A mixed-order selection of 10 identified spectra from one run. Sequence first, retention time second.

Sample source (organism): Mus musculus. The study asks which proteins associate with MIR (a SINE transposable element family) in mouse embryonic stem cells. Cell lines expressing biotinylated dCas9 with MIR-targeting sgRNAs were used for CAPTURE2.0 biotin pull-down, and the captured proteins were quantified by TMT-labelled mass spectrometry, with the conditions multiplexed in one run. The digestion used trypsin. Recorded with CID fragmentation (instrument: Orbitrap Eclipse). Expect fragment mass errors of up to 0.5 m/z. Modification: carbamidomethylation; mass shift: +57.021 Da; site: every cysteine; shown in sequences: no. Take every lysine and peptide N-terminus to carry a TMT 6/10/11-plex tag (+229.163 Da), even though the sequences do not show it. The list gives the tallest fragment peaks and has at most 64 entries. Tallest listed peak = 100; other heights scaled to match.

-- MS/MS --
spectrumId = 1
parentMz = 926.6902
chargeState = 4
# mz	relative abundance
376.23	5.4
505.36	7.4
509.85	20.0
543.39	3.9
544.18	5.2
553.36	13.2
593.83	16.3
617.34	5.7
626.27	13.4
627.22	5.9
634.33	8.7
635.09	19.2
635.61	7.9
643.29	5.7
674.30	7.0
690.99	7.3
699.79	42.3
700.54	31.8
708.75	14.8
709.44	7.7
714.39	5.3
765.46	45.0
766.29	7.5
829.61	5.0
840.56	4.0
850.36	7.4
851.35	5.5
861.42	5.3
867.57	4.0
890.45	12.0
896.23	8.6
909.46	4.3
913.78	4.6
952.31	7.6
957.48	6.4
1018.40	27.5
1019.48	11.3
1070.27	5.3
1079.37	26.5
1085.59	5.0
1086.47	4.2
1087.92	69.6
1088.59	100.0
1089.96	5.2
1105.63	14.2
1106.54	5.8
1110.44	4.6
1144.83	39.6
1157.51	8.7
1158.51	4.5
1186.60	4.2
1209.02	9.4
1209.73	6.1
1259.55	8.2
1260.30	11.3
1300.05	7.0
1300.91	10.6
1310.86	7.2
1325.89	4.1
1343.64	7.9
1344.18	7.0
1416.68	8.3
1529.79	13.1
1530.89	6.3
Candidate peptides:
#1 QADVADQQTTELPAENGETENQSPASEEEK, probability 99%
Matched peaks:
y(18)++: 1087.92
b(12)++: 765.46
y(19)++: 1144.83
y(7): 1018.40
y(7)++: 509.85
b(9)++: 593.83
b(11)++: 708.75
y(8): 1105.63
b(4)-NH3: 626.27
y(8)++: 553.36
b(12): 1529.79
y(7) isotope: 1019.48
y(20)++: 1209.02
y(3): 634.33
b(11): 1416.68
y(21)++: 1259.55
b(23)++: 1343.64
y(2): 505.36
y(5): 850.36
y(10)++: 674.30
b(22)++: 1300.05
b(7): 957.48
b(12) isotope: 1530.89
b(4)-NH3 isotope: 627.22
y(8) isotope: 1106.54
b(4): 643.29
y(1): 376.23
b(5): 714.39
b(8): 1085.59
b(9): 1186.60
b(8) isotope: 1086.47
Eluted at 37.0 min

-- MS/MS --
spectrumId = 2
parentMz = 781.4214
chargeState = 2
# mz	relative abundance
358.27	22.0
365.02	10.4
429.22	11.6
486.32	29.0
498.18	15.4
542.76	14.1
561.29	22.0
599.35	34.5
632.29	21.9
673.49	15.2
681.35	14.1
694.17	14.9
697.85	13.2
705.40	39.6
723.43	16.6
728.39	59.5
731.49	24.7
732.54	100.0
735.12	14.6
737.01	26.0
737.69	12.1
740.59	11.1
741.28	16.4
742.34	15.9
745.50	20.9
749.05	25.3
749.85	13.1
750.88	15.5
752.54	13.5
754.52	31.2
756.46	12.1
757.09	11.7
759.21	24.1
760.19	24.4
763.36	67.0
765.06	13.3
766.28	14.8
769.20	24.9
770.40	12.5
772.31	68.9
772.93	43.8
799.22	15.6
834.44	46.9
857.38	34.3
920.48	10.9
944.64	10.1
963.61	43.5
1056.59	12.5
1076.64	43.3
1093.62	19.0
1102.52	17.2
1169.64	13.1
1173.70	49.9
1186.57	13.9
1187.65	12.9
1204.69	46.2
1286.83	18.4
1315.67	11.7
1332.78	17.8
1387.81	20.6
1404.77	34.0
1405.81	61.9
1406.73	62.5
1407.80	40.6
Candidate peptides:
#1 QQLEESSAALTR, probability 99%
Matched peaks:
prec-H2O++: 772.31
b(4): 728.39
b(9): 1173.70
y(8): 834.44
y(11): 1204.69
y(9): 963.61
y(10): 1076.64
y(7): 705.40
b(3): 599.35
b(5): 857.38
b(2): 486.32
b(1): 358.27
b(11): 1387.81
b(10): 1286.83
b(8): 1102.52
y(11)-H2O: 1186.57
y(11)-H2O isotope: 1187.65
b(6): 944.64
Eluted at 35.0 min

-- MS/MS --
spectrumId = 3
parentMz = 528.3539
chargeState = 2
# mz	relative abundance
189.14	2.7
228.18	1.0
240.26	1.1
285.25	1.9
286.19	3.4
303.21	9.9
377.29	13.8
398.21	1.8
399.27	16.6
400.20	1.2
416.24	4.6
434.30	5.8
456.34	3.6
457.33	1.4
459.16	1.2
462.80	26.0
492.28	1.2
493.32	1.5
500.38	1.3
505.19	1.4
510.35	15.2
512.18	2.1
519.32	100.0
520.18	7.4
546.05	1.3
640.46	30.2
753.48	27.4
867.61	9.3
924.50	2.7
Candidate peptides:
#1 LLALINGL, probability 99%
Matched peaks:
prec-H2O++: 519.32
b(4): 640.46
b(5): 753.48
y(4)-NH3: 399.27
b(3)-NH3: 510.35
y(3): 303.21
b(6): 867.61
y(4): 416.24
b(2): 456.34
y(3)-NH3: 286.19
y(2): 189.14
b(7): 924.50
y(5)-NH3: 512.18
b(2) isotope: 457.33
y(4)-NH3 isotope: 400.20
Eluted at 91.2 min

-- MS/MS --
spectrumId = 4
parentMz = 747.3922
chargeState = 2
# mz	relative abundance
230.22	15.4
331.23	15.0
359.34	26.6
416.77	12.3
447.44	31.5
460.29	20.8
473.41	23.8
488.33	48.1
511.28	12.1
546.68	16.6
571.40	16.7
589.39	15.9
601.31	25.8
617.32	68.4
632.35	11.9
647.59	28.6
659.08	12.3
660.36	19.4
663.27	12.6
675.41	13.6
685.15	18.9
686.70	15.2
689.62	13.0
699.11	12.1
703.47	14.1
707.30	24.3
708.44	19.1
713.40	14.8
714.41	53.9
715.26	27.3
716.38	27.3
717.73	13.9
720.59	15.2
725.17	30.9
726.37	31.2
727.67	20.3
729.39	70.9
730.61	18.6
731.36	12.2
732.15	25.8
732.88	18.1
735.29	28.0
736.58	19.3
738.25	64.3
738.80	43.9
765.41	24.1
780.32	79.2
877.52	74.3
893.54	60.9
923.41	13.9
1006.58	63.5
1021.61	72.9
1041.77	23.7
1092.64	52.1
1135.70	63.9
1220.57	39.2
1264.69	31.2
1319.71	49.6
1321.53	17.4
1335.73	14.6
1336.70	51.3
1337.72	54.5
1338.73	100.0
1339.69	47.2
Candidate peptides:
#1 EEEYLQAQVR, probability 99%
Matched peaks:
b(4): 780.32
y(7): 877.52
b(6): 1021.61
b(3): 617.32
prec-H2O++: 738.25
y(9): 1135.70
y(8): 1006.58
b(5): 893.54
y(6): 714.41
b(7): 1092.64
b(9): 1319.71
b(2): 488.33
b(8): 1220.57
y(6) isotope: 715.26
b(1): 359.34
y(5): 601.31
y(4): 473.41
a(2): 460.29
a(3): 589.39
a(1): 331.23
Eluted at 36.7 min

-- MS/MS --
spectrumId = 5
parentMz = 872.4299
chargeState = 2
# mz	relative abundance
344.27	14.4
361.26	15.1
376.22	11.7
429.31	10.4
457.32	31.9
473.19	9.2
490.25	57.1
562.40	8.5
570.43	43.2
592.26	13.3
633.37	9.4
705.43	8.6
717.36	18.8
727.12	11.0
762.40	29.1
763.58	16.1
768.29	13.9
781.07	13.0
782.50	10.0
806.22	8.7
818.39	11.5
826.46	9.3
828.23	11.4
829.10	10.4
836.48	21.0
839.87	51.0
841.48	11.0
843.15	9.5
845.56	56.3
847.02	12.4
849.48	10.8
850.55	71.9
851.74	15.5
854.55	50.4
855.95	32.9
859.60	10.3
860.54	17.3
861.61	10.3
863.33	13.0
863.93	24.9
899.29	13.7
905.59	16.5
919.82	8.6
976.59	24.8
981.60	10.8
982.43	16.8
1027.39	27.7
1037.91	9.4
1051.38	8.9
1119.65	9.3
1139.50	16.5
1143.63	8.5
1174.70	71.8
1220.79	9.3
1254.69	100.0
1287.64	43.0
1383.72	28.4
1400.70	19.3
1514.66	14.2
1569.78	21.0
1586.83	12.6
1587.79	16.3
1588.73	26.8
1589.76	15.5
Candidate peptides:
#1 NLIFQMYDEGER, probability 99%
Matched peaks:
b(8): 1254.69
y(9): 1174.70
y(4): 490.25
b(5): 845.56
b(3): 570.43
y(10): 1287.64
b(2): 457.32
b(9): 1383.72
y(8): 1027.39
b(6): 976.59
b(11): 1569.78
y(11): 1400.70
b(4): 717.36
b(7): 1139.50
y(3): 361.26
b(1): 344.27
y(6): 768.29
y(7): 899.29
prec-H2O++: 863.33
a(2): 429.31
y(4)-NH3: 473.19
Eluted at 69.4 min

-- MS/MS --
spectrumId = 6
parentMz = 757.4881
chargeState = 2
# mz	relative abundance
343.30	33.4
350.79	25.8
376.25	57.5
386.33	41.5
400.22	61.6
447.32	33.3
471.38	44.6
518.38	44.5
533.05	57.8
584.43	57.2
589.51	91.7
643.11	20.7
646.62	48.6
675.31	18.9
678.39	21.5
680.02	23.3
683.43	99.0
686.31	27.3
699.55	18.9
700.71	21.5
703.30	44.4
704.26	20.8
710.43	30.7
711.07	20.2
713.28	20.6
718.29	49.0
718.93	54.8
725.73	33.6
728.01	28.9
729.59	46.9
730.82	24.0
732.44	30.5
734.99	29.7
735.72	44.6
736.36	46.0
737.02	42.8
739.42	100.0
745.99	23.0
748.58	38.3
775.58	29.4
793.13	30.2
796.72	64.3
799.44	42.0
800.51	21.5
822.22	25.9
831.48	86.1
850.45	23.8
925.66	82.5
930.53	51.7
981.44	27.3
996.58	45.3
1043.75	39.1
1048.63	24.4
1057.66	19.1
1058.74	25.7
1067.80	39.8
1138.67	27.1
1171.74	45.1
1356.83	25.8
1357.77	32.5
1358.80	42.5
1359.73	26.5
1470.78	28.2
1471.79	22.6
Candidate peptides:
#1 LQLVLEAAAK, probability 99%
Matched peaks:
b(4): 683.43
y(4): 589.51
y(6): 831.48
b(6): 925.66
b(5): 796.72
y(1): 376.25
b(3): 584.43
y(7): 930.53
y(5): 718.29
b(7): 996.58
y(9): 1171.74
b(2): 471.38
y(3): 518.38
b(8): 1067.80
y(8): 1043.75
prec-H2O++: 748.58
b(1): 343.30
y(2): 447.32
b(9): 1138.67
y(5)-H2O++: 350.79
Eluted at 78.0 min

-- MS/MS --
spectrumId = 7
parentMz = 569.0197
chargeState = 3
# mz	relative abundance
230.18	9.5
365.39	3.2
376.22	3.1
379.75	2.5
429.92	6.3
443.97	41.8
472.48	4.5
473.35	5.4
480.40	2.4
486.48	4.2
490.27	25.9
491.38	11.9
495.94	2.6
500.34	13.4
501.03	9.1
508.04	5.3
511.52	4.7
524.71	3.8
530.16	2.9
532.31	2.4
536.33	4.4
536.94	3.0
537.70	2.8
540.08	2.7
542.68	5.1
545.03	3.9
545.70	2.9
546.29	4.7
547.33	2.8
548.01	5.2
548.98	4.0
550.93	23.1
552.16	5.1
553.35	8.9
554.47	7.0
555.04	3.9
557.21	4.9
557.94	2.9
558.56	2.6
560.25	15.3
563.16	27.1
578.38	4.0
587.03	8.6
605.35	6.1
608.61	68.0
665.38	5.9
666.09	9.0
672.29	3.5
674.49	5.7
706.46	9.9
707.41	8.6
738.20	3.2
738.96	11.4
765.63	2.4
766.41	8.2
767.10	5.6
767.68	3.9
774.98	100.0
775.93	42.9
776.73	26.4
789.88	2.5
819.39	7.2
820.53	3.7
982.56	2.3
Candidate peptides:
#1 GKLEITDNK, probability 99%
Matched peaks:
b(7)++: 608.61
b(4)++: 443.97
prec-H2O+++: 563.16
y(2): 490.27
b(6)++: 550.93
b(5)++: 500.34
y(4): 706.46
y(5): 819.39
y(3): 605.35
b(8)++: 665.38
y(5) isotope: 820.53
y(1): 376.22
Eluted at 38.7 min

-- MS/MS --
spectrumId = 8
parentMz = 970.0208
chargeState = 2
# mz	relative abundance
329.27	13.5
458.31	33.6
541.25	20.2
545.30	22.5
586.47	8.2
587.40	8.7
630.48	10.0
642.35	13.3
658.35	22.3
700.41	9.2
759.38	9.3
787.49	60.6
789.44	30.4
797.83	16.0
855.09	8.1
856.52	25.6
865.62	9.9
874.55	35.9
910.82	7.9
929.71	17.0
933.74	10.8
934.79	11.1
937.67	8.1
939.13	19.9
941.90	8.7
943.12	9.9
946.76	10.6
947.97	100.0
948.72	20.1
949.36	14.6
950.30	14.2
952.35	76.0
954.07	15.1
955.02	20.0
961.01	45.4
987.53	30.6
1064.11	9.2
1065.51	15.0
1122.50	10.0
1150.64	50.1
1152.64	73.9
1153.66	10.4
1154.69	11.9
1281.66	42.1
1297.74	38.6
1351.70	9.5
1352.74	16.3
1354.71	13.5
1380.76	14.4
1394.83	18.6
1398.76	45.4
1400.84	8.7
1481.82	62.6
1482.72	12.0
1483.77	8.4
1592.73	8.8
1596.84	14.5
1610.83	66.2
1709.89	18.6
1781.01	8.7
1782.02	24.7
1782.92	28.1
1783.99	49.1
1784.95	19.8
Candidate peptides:
#1 VESLESLYFTPTPAR, probability 99%
Matched peaks:
y(8): 952.35
y(10): 1152.64
y(14): 1610.83
y(13): 1481.82
b(5): 787.49
b(8): 1150.64
b(10): 1398.76
prec-H2O++: 961.01
y(11): 1281.66
b(9): 1297.74
b(6): 874.55
b(2): 458.31
b(7): 987.53
y(7): 789.44
b(6)-H2O: 856.52
b(3): 545.30
b(4): 658.35
y(5): 541.25
y(12): 1394.83
y(9): 1065.51
b(12): 1596.84
b(10)-H2O: 1380.76
b(1): 329.27
y(6): 642.35
y(13) isotope: 1482.72
y(10) isotope: 1153.66
a(4): 630.48
a(5): 759.38
y(14)-H2O: 1592.73
Eluted at 72.2 min

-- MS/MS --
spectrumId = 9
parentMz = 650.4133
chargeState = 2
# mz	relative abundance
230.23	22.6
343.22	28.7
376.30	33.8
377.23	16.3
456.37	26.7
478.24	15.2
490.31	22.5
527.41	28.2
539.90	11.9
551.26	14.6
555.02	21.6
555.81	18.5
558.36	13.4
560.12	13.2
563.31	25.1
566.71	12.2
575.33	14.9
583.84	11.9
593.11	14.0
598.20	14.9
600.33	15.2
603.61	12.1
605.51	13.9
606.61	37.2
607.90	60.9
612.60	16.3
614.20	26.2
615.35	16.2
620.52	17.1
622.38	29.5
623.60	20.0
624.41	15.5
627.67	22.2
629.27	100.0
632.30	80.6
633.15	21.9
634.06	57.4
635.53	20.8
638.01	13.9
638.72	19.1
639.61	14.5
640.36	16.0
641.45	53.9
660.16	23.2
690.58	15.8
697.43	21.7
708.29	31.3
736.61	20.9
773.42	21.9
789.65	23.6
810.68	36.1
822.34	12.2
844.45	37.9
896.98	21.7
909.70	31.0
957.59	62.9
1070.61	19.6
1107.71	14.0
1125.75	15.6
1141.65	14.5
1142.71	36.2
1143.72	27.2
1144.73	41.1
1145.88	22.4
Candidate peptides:
#1 LLALGLVSER, probability 99%
Matched peaks:
y(9): 957.59
prec-H2O++: 641.45
y(8): 844.45
b(6): 810.68
b(7): 909.70
b(4)-H2O: 622.38
b(1): 343.22
b(3): 527.41
b(2): 456.37
y(4): 490.31
y(7): 773.42
b(5): 697.43
b(4): 640.36
b(9): 1125.75
b(9)-H2O: 1107.71
Eluted at 75.5 min

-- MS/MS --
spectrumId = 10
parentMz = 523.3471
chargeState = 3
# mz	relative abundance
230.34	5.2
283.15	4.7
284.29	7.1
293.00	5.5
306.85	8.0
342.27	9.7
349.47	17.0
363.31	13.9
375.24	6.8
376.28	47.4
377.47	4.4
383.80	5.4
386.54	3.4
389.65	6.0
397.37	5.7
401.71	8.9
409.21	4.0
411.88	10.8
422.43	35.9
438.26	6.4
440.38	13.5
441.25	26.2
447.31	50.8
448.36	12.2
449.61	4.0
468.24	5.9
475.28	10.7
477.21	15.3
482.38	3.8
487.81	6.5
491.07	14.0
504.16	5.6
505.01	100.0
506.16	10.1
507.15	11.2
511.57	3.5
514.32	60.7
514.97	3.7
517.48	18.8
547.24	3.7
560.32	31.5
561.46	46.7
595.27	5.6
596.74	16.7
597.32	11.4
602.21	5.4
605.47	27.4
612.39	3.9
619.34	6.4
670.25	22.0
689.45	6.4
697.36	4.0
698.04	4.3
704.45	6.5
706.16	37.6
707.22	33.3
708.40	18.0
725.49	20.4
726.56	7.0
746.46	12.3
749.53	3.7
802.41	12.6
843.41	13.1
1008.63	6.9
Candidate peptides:
#1 QRKHLAK, probability 95%
Matched peaks:
b(4)++: 505.01
b(2): 514.32
y(2): 447.31
y(1): 376.28
b(5)++: 561.46
y(3): 560.32
prec-H2O+++: 517.48
y(4)++: 349.47
b(6)++: 596.74
y(2) isotope: 448.36
b(4): 1008.63
y(1) isotope: 377.47
y(4): 697.36
Eluted at 58.4 min